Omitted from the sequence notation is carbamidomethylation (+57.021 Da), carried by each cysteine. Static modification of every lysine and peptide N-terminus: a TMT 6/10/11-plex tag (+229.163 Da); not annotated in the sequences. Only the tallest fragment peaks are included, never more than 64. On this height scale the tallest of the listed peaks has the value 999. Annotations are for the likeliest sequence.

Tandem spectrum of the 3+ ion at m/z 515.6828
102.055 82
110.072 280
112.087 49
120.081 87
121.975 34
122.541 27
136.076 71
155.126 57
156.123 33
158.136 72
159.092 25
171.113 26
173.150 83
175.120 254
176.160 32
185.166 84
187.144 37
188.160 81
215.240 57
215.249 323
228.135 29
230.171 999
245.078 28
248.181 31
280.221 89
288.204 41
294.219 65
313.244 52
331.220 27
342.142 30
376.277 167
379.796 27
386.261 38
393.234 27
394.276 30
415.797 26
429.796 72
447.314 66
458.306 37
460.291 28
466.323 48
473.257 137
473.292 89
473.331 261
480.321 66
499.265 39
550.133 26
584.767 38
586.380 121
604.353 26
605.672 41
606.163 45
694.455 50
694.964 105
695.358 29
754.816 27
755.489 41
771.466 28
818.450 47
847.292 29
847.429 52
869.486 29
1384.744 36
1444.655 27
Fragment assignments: 376.28 (y1 +K) | 473.33 (y2 +P) | 294.22 (b1++ +K) | 394.28 (b3++ +LS) | 429.80 (b4++ +A) | 480.32 (b5++ +T) | 230.17 (cleaved tag)
Assignment: KLSATIPK
Probability: 85%
Modifications: only the fixed ones
Elemental formula: C63[13C]12H132N13[15N]3O17
Calculated monoisotopic mass: 1544.0270 Da
Error: -0.3 ppm
Backbone bonds with an ion: 6 of 7
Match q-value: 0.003
Protein match: Cytoskeleton-associated protein 2 (CKAP2, Q8WWK9)
Location: 207-214
Species: Homo sapiens
Residues the ladder does not order: L2-S3

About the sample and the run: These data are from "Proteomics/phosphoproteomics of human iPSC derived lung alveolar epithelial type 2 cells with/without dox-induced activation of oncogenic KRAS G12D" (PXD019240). The sample comes from Homo sapiens. Proteins were proteolysed with trypsin. The instrument was Q Exactive HF-X. The software merged each recognised isotope cluster into one peak at charge 1.